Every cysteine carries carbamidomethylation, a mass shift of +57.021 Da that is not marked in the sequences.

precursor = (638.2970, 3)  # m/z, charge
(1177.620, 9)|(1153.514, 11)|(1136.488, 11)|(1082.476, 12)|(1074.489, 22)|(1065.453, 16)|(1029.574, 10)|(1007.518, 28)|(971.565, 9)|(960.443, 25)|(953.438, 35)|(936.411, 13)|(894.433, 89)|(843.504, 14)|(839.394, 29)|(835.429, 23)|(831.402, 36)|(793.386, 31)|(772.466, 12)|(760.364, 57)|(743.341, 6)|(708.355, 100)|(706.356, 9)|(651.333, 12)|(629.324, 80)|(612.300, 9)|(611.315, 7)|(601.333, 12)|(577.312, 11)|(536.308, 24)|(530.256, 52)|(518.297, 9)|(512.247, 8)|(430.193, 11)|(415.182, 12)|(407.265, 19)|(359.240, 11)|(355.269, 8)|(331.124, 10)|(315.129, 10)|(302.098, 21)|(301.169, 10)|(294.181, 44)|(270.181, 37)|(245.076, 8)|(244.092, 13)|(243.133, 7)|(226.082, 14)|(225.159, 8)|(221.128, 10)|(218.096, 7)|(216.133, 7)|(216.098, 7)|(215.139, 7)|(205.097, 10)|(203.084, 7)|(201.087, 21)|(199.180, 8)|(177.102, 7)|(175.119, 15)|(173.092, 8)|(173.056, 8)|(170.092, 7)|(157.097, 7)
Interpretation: KASQDVMAENMGDELFK [firm, 99%]
Modified residues: none
Monoisotopic mass: 1911.8706 Da
Matched intensity: 66%
Species: Ruegeria pomeroyi
Neutral mass: 1911.869 Da
Cleavage: one end was not made by the enzyme
Stretches of unproven order: K1-D5, F16-K17
Fragment matches: 708.36 is y6; 629.32 is b6; 760.36 is b7; 530.26 is b5; 294.18 is y2; 831.40 is b8; 953.44 is y8; 839.39 is y7; 960.44 is b9; 536.31 is y4; 1074.49 is b10; 302.10 is int(GDE); 201.09 is int(AE); 407.27 is y3; 1065.45 is y9-NH3; 936.41 is y8-NH3; 244.09 is int(QD); 1082.48 is y9; 651.33 is y5; 601.33 is a6; 415.18 is int(GDEL); 1153.51 is y10; 1136.49 is y10-NH3; 430.19 is int(SQDV); 331.12 is int(SQD); 315.13 is int(AEN); 518.30 is y4-H2O; 612.30 is b6-NH3; 173.09 is int(AE-CO); 245.08 is int(DE); 173.06 is int(GD); 512.25 is b5-H2O; 611.32 is b6-H2O; 203.08 is int(MA); 215.14 is int(EL-CO); 243.13 is int(EL); 216.10 is int(SQ); 743.34 is b7-NH3

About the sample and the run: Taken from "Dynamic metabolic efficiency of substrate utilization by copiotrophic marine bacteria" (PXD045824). Species in the dataset: Alteromonas macleodii and Ruegeria pomeroyi DSS-3. Experimental condition: strain: DSS-3; material: cells; medium: acetate. Peptides were generated by digestion with trypsin. Instrument | Orbitrap Fusion.